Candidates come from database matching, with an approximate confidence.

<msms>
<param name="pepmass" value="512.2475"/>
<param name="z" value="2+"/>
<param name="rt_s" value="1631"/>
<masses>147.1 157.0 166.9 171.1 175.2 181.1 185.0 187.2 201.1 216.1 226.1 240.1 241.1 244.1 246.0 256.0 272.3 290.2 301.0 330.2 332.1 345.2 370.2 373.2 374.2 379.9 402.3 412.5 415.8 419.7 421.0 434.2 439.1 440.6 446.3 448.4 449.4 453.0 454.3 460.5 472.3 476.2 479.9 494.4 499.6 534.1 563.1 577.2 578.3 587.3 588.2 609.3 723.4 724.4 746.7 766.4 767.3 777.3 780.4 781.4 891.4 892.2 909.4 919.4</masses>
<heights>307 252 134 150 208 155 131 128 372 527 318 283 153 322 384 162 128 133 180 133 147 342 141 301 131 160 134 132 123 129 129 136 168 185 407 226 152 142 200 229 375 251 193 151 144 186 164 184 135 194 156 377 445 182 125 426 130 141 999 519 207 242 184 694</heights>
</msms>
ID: NEGNYTVAR
Match confidence: 99%
Mods: none | Molecular formula: C42H66N14O16 | Theoretical neutral mass: 1022.4781 Da | Explained intensity: 36% | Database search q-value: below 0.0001 | Taxon: Filifactor alocis | Order not shown by the fragments: none
Identified fragments:
780.4: y7
216.1: a2
781.4: y7 isotope
723.4: y6
446.3: y4
246.0: y2
609.3: y5
345.2: y3
244.1: b2
226.1: b2-H2O
175.2: y1
909.4: y8
724.4: y6 isotope
301.0: b3

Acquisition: The sample material stems from Filifactor alocis. Proteins were subjected to digestion with trypsin. The fragmentation method was HCD, and the measurements were made on Orbitrap Fusion. Expect fragment mass errors of up to 0.5 m/z.